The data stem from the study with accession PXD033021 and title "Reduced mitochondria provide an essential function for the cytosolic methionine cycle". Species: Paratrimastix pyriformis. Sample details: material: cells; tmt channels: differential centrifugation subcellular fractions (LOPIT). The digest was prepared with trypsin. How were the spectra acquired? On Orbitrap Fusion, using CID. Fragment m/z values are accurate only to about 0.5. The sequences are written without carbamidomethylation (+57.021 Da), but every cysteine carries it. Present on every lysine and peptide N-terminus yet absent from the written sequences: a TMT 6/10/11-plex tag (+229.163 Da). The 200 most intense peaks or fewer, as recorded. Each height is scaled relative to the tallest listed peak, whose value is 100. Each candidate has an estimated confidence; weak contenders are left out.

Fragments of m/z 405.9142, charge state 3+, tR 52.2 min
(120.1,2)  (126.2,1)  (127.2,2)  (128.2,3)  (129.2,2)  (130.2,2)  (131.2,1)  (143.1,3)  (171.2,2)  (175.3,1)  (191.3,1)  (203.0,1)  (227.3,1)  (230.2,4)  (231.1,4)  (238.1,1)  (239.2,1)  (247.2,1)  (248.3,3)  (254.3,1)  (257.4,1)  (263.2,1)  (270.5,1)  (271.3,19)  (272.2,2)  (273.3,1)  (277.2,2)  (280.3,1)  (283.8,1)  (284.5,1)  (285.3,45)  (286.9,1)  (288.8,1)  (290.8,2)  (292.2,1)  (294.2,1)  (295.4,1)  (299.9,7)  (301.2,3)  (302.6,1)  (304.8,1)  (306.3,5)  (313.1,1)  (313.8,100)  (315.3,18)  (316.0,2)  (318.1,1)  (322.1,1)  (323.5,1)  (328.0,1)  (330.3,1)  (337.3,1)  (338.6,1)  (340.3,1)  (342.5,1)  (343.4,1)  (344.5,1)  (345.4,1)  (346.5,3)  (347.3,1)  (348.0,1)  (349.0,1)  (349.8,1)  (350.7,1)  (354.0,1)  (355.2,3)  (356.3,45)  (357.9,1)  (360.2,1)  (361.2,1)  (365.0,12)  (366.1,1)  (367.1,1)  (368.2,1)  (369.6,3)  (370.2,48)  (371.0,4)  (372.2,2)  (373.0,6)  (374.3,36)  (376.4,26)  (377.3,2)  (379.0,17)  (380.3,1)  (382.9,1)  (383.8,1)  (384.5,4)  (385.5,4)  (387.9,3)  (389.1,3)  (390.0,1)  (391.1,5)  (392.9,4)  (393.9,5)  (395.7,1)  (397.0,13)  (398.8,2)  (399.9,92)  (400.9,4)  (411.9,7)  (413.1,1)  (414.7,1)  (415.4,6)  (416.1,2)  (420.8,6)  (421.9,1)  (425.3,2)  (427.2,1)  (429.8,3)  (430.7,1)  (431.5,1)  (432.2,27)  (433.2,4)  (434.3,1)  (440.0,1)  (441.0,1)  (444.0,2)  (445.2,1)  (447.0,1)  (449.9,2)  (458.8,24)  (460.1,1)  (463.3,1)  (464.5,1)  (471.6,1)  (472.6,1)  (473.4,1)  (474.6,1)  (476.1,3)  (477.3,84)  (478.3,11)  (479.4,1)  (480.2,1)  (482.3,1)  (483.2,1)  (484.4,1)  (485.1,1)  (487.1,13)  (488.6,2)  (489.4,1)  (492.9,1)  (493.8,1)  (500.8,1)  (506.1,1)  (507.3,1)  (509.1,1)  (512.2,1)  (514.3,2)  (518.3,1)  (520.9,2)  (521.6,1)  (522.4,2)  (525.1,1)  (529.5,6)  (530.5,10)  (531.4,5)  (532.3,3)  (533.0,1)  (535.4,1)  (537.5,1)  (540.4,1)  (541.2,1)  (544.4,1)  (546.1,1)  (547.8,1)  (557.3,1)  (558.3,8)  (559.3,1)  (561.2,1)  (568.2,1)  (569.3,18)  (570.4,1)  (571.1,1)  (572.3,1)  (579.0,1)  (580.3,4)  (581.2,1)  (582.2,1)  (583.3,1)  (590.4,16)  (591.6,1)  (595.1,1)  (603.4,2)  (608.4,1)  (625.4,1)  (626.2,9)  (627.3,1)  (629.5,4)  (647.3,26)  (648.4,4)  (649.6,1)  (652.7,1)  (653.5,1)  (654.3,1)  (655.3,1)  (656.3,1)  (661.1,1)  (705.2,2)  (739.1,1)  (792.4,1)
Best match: AMHGLTK (very high, 99%)
From protein: Nucleolar 27S pre-rRNA processing Urb2/Npa2 C-terminal domain-containing protein (PAPYR_2978, A0ABQ8USQ2) | Species: Paratrimastix pyriformis | Precursor neutral mass: 1214.721 Da | Residues whose order the peaks leave open: none
Annotation: 313.8 -> b4++, 399.9 -> prec-H2O+++, 477.3 -> y2, 370.2 -> b5++, 285.3 -> b3++, 432.2 -> b2, 647.3 -> y4, 376.4 -> y1, 315.3 -> y4-H2O++, 569.3 -> b3, 590.4 -> y3, 478.3 -> y2 isotope, 626.2 -> b4, 420.8 -> b6++, 648.4 -> y4 isotope, 392.9 -> y5++, 433.2 -> b2 isotope, 301.2 -> b1, 377.3 -> y1 isotope, 591.6 -> y3 isotope, 570.4 -> b3 isotope, 627.3 -> b4 isotope